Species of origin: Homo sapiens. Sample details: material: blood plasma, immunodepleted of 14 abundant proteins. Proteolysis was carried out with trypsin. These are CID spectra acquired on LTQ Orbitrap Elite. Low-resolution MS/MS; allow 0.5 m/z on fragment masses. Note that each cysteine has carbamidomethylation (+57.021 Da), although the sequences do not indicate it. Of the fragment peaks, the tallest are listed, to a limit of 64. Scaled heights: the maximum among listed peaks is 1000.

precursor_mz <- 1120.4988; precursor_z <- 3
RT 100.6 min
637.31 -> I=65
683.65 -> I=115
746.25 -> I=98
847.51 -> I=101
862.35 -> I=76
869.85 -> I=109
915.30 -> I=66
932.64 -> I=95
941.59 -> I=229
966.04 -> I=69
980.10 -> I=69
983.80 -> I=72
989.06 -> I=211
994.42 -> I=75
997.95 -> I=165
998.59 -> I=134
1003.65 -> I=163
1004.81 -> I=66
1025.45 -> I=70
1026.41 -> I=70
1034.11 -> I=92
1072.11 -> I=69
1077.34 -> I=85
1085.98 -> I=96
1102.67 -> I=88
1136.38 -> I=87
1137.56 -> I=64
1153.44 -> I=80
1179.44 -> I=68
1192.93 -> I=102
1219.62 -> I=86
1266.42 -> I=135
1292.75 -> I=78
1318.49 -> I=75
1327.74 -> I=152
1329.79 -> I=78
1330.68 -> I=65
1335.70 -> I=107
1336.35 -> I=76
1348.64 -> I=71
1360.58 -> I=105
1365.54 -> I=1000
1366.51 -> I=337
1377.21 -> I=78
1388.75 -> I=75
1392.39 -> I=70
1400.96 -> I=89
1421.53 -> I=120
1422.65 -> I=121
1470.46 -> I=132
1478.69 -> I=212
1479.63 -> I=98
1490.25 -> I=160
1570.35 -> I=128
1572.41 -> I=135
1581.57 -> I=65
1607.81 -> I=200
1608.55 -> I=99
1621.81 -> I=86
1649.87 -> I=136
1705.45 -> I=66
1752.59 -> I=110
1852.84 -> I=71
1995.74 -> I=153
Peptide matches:
  KDDIMLDEGM[Dioxidation]LQSLMELPDQYNYGM[Oxidation]YAK - very weak
  KDDIM[Dioxidation]LDEGMLQSLMELPDQYNYGM[Oxidation]YAK - very weak
Too few site-determining ions to place the modification firmly.
Measured neutral mass: 3358.475 Da
Peak identities (top candidate): y7 (862.35), y8 (1025.45), y9 (1153.44), y11 (1365.54), y12 (1478.69), y14^2+ (869.85), y17^2+ (1034.11), b12 (1421.53), b14 (1621.81), b15 (1752.59), b16^2+ (941.59), b17^2+ (997.95), b25^2+ (1490.25), y9-NH3 (1136.38), y11-NH3 (1348.64), b17-H2O^2+ (989.06), y9-NH3 isotope (1137.56), y11 isotope (1366.51), b12 isotope (1422.65), y12 isotope (1479.63)